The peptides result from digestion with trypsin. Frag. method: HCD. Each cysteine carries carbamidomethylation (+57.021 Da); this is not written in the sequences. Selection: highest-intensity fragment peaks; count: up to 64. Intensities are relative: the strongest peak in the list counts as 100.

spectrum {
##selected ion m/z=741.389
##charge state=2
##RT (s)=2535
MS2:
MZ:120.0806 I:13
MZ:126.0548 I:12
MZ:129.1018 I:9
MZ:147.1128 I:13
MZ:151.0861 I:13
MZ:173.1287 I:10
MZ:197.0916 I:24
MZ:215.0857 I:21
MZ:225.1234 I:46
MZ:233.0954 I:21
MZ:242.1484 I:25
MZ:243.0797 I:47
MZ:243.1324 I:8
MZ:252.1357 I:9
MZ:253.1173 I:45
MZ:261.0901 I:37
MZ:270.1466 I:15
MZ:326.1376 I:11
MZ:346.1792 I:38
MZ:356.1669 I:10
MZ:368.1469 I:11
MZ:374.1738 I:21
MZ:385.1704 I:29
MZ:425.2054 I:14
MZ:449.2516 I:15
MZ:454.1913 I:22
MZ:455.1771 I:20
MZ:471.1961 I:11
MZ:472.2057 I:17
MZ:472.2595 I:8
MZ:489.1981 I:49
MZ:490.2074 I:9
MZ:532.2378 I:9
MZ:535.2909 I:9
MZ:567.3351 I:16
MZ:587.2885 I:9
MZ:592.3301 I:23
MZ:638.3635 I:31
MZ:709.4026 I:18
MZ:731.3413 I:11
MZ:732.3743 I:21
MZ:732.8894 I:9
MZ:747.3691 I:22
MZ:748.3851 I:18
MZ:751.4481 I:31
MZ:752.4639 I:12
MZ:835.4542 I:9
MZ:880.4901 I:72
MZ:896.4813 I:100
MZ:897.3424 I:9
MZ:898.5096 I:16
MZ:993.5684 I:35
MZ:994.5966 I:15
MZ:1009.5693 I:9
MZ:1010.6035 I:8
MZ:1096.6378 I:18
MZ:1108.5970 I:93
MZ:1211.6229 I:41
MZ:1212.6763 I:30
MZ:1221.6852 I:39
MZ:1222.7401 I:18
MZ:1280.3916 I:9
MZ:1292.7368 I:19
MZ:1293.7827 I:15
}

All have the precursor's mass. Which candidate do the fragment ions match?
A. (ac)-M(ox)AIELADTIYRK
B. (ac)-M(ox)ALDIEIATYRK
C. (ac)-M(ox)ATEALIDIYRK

It is B, (ac)-M(ox)ALDIEIATYRK.

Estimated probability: 0.99
Labelled peaks:
- y1-H2O, 129.1018
- y1, 147.1128
- b2-CH4SO, 197.0916
- internal IE-H2O, 225.1234
- a2, 233.0954
- b2-H2O, 243.0797
- internal IE, 243.1324
- b2, 261.0901
- a3, 346.1792
- b3-H2O, 356.1669
- b3, 374.1738
- b4-CH4SO, 425.2054
- y3-NH3, 449.2516
- b4-H2O, 471.1961
- b4, 489.1981
- y4, 567.3351
- y5, 638.3635
- b6, 731.3413
- prec-H2O²⁺, 732.3743
- y6, 751.4481
- y7, 880.4901
- y8, 993.5684
- y9, 1108.5970
- y10, 1221.6852
- y11, 1292.7368